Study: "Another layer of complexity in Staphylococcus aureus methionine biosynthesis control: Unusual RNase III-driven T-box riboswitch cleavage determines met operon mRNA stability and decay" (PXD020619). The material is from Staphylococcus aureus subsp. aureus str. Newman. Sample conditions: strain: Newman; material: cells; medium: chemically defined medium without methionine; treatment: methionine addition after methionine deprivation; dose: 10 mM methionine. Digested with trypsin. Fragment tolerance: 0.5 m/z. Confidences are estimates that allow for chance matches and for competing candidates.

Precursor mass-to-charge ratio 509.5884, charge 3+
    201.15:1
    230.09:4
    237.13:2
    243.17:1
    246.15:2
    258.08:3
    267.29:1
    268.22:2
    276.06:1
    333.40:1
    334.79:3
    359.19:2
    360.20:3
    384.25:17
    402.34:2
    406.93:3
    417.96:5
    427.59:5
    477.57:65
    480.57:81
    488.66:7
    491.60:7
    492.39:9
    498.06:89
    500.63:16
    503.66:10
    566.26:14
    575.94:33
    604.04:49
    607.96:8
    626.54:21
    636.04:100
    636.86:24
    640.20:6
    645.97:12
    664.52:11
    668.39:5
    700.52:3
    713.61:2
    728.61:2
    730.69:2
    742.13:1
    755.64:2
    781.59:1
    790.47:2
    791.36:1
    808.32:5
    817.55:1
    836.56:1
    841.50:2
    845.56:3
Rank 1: QFTPAQWHEINR, good, 90%
Modified residues: none
Elemental formula: C69H99N21O19
Monoisotopic mass: 1525.7426 Da
Precursor mass error: +0.5 ppm
Matched intensity: 17%
Bonds covered: 6 of 11
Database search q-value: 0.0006
Observed mass: 1525.743 Da
Order not fixed by the main ion series: Q1-F2, P4-A5, H8-E9, I10-R12
Peak assignments: 402.34 is y3; 668.39 is y5; 334.79 is y5++; 427.59 is y6++; 491.60 is y7++; 575.94 is y9++; 626.54 is y10++; 258.08 is b2-H2O; 359.19 is b3-H2O; 360.20 is b3-NH3; 384.25 is y3-H2O or y9+++; 503.66 is precursor-H2O+++